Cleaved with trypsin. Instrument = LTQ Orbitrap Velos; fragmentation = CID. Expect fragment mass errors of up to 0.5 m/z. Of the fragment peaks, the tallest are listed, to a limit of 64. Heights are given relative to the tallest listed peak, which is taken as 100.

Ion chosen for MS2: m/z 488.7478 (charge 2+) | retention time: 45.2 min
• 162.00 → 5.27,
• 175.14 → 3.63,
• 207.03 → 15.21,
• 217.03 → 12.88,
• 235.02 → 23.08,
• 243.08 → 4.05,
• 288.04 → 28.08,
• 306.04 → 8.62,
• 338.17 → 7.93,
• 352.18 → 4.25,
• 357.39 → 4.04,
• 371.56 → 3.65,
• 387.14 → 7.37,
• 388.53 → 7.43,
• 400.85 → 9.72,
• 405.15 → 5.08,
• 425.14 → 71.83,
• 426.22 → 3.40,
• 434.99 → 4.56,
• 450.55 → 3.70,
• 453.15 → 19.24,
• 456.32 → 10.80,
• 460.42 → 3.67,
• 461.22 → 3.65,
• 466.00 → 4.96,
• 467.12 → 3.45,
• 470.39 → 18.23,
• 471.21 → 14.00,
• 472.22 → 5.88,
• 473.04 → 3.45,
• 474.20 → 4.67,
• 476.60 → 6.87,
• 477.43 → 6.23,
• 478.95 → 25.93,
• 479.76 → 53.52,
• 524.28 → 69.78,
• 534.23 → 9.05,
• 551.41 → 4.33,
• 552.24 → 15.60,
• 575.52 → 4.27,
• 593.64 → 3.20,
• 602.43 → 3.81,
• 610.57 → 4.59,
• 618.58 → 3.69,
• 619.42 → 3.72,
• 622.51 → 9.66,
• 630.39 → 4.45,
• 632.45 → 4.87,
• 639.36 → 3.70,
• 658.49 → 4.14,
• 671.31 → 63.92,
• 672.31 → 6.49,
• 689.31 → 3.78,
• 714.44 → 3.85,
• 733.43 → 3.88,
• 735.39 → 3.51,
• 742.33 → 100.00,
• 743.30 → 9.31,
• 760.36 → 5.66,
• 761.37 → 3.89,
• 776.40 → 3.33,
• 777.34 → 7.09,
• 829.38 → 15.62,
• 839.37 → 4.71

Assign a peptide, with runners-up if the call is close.
FSAFVSYR
Posterior probability: 99%

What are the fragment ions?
{"175.14": "y1", "207.03": "a2", "217.03": "b2-H2O", "235.02": "b2", "288.04": "b3-H2O", "306.04": "b3", "338.17": "y2", "425.14": "y3", "426.22": "y3 iso1", "453.15": "b4", "479.76": "prec-H2O 2+", "524.28": "y4", "534.23": "b5-H2O", "552.24": "b5", "639.36": "b6", "671.31": "y5", "672.31": "y5 iso1", "742.33": "y6", "743.30": "y6 iso1", "829.38": "y7"}

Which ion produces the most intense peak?
The ion observed at m/z 742.33 is y6. It represents the last 6 residues (AFVSYR), charge 1+.

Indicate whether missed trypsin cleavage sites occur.
No, none.

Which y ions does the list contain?
y1, y2, y3, y4, y5, y6 and y7.

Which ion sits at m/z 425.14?
That peak, m/z 425.14, is y3: the last 3 residues (SYR), charge 1+.